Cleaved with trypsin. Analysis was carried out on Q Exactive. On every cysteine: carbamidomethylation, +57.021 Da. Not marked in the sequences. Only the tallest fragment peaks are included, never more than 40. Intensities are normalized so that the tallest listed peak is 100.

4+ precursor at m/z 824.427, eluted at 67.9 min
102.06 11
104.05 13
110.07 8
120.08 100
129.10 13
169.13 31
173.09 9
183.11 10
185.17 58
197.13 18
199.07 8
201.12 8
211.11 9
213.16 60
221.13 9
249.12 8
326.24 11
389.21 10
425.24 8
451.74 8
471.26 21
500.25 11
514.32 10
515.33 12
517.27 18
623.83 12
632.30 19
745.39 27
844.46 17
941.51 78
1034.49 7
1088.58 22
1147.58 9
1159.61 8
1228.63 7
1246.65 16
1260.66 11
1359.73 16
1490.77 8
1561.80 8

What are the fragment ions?
389.21 y3 +NQK | 517.27 y4 +Q | 632.30 y5 +D | 745.39 y6 +L | 844.46 y7 +V | 941.51 y8 +P | 471.26 y8++ | 1088.58 y9 +F | 1159.61 y10 +A | 1260.66 y11 +T | 213.16 b2 +IV | 326.24 b3 +I | 1246.65 b11 | 623.83 b11++ | 1359.73 b12 +I | 1490.77 b13 +M | 1561.80 b14 +A | 129.10 y1-H2O | 500.25 y4-NH3 | 1228.63 b11-H2O | 185.17 a2 | 169.13 int PV-CO | 173.09 int AT | 183.11 int VT-H2O | 197.13 int PV | 201.12 int VT | 221.13 int FT-CO | 249.12 int FT | 425.24 int PVLD | 102.06 imm E | 104.05 imm M | 120.08 imm F

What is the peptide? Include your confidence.
IVIFTQGRDDTIMATGSEVTAFPVLDQNQK [firm]